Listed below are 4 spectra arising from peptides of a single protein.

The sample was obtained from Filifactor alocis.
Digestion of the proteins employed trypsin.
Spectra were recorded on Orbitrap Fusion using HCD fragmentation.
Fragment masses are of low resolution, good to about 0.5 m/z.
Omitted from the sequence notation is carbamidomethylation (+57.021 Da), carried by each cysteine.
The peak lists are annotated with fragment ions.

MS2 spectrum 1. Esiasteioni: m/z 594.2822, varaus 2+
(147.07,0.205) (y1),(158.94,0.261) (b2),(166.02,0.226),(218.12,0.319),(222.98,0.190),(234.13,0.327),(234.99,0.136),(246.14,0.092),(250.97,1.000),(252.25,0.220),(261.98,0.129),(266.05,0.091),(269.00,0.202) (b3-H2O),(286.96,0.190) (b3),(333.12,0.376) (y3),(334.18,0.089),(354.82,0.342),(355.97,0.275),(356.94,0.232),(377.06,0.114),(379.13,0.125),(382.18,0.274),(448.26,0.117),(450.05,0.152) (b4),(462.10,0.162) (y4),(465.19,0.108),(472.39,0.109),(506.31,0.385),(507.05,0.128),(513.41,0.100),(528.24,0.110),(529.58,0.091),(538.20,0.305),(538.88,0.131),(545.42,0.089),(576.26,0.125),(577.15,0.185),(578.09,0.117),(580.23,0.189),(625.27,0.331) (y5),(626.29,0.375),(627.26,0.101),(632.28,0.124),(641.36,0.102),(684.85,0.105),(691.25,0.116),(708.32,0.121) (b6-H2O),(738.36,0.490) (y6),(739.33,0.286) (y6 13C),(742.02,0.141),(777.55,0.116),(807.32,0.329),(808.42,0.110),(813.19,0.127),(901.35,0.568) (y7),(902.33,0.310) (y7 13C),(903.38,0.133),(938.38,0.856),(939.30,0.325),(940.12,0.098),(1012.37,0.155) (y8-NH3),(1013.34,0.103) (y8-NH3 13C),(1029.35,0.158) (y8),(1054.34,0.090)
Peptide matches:
  ASQYIYEGEK | 0.99

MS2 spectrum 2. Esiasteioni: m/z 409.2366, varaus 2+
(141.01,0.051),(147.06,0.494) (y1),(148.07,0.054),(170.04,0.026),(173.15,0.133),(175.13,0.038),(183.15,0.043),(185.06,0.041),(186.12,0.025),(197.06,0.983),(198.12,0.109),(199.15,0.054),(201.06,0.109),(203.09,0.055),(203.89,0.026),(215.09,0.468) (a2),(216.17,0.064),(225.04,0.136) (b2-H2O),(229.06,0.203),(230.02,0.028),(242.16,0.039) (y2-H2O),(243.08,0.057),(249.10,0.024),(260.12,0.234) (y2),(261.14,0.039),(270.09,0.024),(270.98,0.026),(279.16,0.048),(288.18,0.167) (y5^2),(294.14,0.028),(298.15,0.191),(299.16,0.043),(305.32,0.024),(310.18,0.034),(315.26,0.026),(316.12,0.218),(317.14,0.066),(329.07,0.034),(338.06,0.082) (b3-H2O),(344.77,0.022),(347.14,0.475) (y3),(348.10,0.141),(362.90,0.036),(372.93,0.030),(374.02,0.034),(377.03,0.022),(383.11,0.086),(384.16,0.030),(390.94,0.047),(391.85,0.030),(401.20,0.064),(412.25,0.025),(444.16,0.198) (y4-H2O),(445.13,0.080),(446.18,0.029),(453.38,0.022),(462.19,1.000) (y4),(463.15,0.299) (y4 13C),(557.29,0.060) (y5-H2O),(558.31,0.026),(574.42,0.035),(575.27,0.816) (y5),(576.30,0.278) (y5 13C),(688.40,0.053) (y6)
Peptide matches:
  ELLDSIK | 0.99

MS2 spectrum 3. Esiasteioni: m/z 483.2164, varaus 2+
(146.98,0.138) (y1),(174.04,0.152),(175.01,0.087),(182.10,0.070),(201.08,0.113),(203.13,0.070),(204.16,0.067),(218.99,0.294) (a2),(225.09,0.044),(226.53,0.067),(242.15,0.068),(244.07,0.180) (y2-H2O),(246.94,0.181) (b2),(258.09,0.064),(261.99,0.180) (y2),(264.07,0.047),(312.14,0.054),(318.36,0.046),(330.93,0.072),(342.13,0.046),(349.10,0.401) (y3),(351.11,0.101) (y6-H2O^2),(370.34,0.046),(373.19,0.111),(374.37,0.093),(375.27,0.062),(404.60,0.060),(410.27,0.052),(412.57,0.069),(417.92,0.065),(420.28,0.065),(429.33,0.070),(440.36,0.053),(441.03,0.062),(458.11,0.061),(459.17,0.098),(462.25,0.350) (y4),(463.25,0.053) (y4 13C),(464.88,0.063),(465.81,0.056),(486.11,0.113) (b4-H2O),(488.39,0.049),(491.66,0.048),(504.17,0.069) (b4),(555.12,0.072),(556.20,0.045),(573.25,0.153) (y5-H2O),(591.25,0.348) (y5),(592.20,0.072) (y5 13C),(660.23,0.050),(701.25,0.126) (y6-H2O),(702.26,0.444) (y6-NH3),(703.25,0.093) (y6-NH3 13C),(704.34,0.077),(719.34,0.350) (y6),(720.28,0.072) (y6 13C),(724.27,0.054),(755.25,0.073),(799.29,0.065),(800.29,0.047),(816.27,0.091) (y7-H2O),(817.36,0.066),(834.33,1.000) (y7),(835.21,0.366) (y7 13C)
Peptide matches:
  MDQELSDK | 0.99

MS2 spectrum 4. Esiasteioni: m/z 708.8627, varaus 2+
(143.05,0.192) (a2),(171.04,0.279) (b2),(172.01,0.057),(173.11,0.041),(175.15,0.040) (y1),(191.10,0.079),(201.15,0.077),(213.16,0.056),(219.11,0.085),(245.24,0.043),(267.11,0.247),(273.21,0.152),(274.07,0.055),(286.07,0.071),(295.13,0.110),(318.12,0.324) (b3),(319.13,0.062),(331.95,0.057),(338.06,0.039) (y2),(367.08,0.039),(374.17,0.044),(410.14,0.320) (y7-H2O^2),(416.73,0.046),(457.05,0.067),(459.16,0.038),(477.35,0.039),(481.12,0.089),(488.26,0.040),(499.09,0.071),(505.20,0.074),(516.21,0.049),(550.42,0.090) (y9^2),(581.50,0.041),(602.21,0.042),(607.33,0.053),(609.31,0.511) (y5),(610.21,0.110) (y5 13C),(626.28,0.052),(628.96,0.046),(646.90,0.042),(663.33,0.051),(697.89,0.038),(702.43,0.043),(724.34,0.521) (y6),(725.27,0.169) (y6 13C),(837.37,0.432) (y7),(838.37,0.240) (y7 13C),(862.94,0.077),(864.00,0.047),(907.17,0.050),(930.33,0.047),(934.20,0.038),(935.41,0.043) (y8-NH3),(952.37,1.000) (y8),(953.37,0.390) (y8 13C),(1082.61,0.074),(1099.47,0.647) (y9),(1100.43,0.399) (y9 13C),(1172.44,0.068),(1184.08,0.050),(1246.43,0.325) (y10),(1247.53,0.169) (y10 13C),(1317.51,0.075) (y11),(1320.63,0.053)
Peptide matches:
  VAFFDIDGTIYR | 0.99

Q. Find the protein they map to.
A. phosphoserine phosphatase (HMPREF0389_01116, D6GQY8).

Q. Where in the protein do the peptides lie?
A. VAFFDIDGTIYR (5-16), ASQYIYEGEK (134-143), ELLDSIK (202-208), MDQELSDK (209-216).

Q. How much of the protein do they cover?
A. Together they cover 37 out of 250 residues (15%).